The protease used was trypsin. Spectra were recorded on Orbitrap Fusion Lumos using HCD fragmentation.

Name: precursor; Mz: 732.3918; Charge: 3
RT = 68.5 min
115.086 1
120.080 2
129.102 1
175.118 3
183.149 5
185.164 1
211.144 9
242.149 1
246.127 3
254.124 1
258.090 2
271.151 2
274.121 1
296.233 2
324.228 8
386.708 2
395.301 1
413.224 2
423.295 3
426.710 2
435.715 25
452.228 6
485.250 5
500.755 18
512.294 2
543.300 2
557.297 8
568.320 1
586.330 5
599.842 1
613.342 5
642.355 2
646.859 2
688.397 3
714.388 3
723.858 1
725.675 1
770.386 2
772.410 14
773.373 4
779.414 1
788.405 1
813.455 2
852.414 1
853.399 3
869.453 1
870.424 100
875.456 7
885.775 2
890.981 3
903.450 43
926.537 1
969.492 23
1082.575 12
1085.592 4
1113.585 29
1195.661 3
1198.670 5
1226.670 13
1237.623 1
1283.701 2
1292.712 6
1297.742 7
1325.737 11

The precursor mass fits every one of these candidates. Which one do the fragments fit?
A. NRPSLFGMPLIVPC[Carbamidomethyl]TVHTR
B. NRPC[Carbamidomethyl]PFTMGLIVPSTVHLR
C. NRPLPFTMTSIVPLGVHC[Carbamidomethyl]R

A, NRPSLFGMPLIVPC[Carbamidomethyl]TVHTR. Matched b and y ions per candidate: 24 for A, 2 for B and 2 for C.

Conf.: 99%
Matched peaks: 175.118 is y1, 413.224 is y3, 512.294 is y4, 613.342 is y5, 773.373 is y6, 870.424 is y7, 435.715 is y7++, 969.492 is y8, 485.250 is y8++, 1082.575 is y9, 1195.661 is y10, 1292.712 is y11, 646.859 is y11++, 271.151 is b2, 568.320 is b5, 772.410 is b7, 386.708 is b7++, 903.450 is b8, 452.228 is b8++, 500.755 is b9++, 1113.585 is b10, 557.297 is b10++, 1226.670 is b11, 1325.737 is b12, 852.414 is y7-H2O, 853.399 is y7-NH3, 426.710 is y7-H2O++, 254.124 is b2-NH3, 875.456 is a8, 1085.592 is a10, 1198.670 is a11, 1297.742 is a12, 183.149 is int PL-CO, 211.144 is int PL, 258.090 is int PC[Carbamidomethyl], 324.228 is int PLI, 423.295 is int PLIV, 120.080 is imm F